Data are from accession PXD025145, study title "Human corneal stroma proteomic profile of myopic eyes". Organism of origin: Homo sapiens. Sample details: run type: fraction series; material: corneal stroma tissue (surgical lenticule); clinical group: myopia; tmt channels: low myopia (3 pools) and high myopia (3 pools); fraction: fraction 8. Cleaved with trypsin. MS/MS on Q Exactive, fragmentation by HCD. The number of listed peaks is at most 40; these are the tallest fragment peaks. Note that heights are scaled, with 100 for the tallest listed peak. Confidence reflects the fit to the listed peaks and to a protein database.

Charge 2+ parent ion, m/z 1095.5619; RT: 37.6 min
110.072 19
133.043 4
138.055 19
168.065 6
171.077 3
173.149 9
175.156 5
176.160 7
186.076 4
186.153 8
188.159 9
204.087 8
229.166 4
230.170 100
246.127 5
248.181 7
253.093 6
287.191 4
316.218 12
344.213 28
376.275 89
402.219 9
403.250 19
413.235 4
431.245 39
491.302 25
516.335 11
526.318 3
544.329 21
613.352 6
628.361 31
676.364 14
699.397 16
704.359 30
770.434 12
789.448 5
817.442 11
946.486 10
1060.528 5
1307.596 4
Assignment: (tmt)-NSLC(cam)IENSC(cam)IAAHDK(tmt) - probable
Monoisotopic mass: 2189.0975 Da | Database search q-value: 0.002 | Neutral mass: 2189.109 Da
What each peak is: 230.170 is whole tag; 376.275 is y1; 431.245 is b2; 628.361 is y3; 704.359 is b4; 344.213 is b1; 491.302 is y2; 544.329 is b3; 110.072 is imm H; 403.250 is a2; 699.397 is y4; 676.364 is a4; 770.434 is y5; 316.218 is a1; 516.335 is a3; 817.442 is b5; 946.486 is b6; 253.093 is internal HD; 1060.528 is b7; 789.448 is a5; 1307.596 is b9; 413.235 is b2-18; 133.043 is imm C(cam); 526.318 is b3-18